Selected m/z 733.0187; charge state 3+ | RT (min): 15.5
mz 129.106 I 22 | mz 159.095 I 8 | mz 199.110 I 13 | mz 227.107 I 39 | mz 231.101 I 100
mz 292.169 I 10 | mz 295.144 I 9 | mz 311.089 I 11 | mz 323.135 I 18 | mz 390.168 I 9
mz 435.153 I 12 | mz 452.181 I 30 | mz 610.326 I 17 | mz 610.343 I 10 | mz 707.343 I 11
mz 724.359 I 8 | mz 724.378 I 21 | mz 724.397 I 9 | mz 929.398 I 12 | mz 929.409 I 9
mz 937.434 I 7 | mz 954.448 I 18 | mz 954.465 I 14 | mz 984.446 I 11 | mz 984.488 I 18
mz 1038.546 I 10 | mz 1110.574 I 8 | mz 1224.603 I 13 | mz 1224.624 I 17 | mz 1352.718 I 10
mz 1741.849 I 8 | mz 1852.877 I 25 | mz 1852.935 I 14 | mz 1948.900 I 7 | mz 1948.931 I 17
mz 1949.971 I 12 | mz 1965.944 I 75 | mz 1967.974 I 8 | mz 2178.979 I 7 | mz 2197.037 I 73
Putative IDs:
1. (-17.03)-QNPEYKGEWKPRQIDNPD | 90%
Chemical formula: C97H141N27O32 | Calculated mass: 2196.0236 Da | Precursor mass error: +4.9 ppm | Matched intensity: 50% | Backbone bonds with an ion: 6 of 17 | Precursor neutral mass: 2196.034 Da
What each peak is: y2 at 231.101, a3 at 295.144, b3 at 323.135, PEY internal at 390.168, b4-17 at 435.153, b4 at 452.181, PRQID internal at 610.326, PRQIDN internal at 724.378, b8 at 929.398, y8-17 at 937.434, y8 at 954.465, b15 at 1852.877, b16-18 at 1948.931, b16-17 at 1949.971, precursor at 2197.037

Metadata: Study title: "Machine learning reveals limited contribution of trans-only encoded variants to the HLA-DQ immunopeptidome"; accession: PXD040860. The analysed material came from Homo sapiens. Experimental condition: run type: fraction series; strain: IHW09100; material: HLA-homozygous B lymphoblastoid cells; medium: RPMI with 15% fetal bovine serum and sodium pyruvate; extract: HLA-DQ-bound peptides (SPVL3 antibody affinity eluate); fraction: RP-HPLC fraction 19. Prep note: protease digestion skipped. Recorded on TripleTOF 5600.